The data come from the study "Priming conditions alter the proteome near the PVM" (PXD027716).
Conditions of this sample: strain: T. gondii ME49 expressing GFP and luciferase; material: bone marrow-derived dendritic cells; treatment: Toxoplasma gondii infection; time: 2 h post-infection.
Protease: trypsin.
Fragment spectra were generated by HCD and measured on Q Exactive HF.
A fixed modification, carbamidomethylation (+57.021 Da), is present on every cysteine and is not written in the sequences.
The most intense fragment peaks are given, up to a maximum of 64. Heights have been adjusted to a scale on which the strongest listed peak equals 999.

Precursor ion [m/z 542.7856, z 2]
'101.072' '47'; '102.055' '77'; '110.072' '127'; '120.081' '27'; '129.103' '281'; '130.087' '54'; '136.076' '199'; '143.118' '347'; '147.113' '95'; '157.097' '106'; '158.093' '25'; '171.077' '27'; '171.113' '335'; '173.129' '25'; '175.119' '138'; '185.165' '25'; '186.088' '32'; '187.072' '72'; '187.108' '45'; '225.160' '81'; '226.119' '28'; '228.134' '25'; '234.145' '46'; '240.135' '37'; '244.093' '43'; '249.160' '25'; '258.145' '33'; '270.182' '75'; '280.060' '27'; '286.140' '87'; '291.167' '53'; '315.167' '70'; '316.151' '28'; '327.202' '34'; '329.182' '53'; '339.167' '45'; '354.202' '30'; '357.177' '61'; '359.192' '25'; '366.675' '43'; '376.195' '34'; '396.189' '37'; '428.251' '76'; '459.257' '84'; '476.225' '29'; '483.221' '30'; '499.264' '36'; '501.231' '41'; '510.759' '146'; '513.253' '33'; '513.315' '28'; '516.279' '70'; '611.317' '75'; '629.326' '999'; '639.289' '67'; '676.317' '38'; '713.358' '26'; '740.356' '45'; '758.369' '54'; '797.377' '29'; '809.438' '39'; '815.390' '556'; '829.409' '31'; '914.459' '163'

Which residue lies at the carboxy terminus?
R, that is, arginine.

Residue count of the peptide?
Residues: 9.

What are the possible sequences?
KETPPVEER (high)

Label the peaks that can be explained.
629.326 is y5; 175.119 is y1; 102.055 is E immonium; 611.317 is y5-H2O; 315.167 is y5²⁺; 240.135 is b2-H2O; 258.145 is b2; 359.192 is b3; 158.093 is y1-NH3

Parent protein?
Titin (Ttn, A2ASS6), residues 12623 to 12631.

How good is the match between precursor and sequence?
Compared with the calculated m/z (542.7853), the error amounts to +0.6 ppm.

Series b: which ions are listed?
b2 and b3.

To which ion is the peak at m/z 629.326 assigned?
The signal at m/z 629.326 is annotated y5: the last 5 residues (PVEER), charge 1+.